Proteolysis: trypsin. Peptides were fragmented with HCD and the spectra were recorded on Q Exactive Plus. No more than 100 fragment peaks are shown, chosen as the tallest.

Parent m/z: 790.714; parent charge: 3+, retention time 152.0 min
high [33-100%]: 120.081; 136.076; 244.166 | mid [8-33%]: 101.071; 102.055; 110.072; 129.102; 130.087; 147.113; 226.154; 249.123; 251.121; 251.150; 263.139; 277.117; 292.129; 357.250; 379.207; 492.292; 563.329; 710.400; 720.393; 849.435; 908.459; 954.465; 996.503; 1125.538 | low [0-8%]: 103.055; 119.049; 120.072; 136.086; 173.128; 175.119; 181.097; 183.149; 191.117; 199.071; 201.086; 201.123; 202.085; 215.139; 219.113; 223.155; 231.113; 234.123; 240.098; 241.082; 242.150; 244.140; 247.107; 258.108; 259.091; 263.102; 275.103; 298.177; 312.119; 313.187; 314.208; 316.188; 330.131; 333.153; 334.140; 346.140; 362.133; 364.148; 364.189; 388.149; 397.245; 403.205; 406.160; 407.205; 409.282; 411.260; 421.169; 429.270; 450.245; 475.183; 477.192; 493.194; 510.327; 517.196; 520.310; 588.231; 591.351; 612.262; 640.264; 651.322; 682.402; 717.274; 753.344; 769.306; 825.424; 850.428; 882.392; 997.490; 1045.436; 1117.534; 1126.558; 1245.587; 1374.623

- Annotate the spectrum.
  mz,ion
147.113,y1 +K
244.166,y2 +P
357.250,y3 +I
520.310,y4 +Y
591.351,y5 +A
720.393,y6 +E
849.435,y7 +E
996.503,y8 +F
1125.538,y9 +E
251.150,b2 +LH
379.207,b3 +Q
492.292,b4 +L
563.329,b5 +A
710.400,b6 +F
825.424,b7 +D
954.465,b8 +T[Formyl]
1117.534,b9 +Y
1245.587,b10 +Q
1374.623,b11 +E
129.102,y1-H2O
130.087,y1-NH3
226.154,y2-H2O
223.155,a2
682.402,a6
191.117,internal AF-CO
201.086,internal EA
219.113,internal AF
240.098,internal QE-H2O
241.082,internal EE-H2O
242.150,internal QL
249.123,internal EF-CO
258.108,internal QE
259.091,internal EE
263.102,internal FD
277.117,internal EF
292.129,internal YQ
312.119,internal EEA-H2O
313.187,internal QLA
330.131,internal EEA
334.140,internal AFD
346.140,internal EAY-H2O
364.148,internal EAY
388.149,internal EFE-H2O
406.160,internal EFE
421.169,internal T[Formyl]YQ
450.245,internal HQLA
493.194,internal EEAY
101.071,imm. Q
102.055,imm. E
110.072,imm. H
120.081,imm. F
136.076,imm. Y

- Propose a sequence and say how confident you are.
  LHQLAFDT[Formyl]YQEFEEAYIPK
Probability: 90%

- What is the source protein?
  Somatotropin (GH1, P01241), residues 46 to 64.

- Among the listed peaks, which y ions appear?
  y1, y2, y3, y4, y5, y6, y7, y8 and y9.